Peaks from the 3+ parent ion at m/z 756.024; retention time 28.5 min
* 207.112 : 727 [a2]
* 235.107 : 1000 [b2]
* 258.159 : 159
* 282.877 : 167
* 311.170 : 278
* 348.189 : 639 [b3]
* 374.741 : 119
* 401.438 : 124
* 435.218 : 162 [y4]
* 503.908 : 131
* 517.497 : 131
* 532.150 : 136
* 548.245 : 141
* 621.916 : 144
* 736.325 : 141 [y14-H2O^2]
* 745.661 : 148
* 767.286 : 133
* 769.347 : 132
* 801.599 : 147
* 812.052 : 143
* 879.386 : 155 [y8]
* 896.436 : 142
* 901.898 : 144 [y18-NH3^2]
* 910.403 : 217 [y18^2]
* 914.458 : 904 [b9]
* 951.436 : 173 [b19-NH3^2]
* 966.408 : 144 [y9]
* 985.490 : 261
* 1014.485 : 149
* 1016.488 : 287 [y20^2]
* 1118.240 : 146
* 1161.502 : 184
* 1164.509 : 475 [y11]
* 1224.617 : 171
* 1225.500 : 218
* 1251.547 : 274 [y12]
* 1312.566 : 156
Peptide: YALVATGTHTSPTSSDQNSSNK - fairly confident
Modifications: none
Calculated monoisotopic mass: 2265.0509 Da
Explained intensity: 60%
Backbone bonds with an ion: 9 of 21
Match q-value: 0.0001
Source protein: Family with sequence similarity 83 member G (FAM83G, A0A671V3V3)
Taxon: Sparus aurata

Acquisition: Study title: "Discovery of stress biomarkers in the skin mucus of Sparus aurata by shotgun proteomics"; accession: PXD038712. The biological source of the sample is Sparus aurata. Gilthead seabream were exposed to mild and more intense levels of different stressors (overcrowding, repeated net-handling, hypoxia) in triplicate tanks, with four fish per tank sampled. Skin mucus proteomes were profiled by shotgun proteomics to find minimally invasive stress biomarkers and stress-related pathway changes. Sample details: material: skin mucus; treatment: hypoxia. The peptides come from proteins digested with trypsin. The mass spectrometer was Q Exactive.